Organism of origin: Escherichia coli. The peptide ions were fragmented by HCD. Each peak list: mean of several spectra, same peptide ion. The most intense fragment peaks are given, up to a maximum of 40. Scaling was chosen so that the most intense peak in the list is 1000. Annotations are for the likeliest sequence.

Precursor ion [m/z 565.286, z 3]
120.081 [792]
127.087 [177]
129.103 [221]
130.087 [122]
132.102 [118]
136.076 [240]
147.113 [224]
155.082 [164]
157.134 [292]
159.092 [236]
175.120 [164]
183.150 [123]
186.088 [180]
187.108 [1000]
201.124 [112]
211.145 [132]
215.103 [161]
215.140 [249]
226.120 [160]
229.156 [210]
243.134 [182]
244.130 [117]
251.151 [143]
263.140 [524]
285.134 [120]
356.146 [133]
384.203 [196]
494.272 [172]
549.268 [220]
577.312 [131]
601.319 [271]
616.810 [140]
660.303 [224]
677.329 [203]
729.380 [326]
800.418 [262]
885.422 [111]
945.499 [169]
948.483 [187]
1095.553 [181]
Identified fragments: 120.081 = imm(F), 129.103 = y1-H2O, 130.087 = y1-NH3, 147.113 = y1, 226.120 = internal GAP, 229.156 = y2-NH3, 244.130 = y4-NH3 2+, 356.146 = internal PEE, 601.319 = y5, 729.380 = y7, 800.418 = y8, 948.483 = b9-NH3
Best candidate: ADSFIFNVAGAPEEVK
Assignment confidence: 90%
Modified residues: none
Calculated mass: 1692.8359 Da
Intensity explained: 33%
Bond coverage: 4 of 15
Protein match: Phosphoglycerol transferase I (mdoB, P39401)
Stretches of unproven order: A1-V8, G10-A11, P12-V15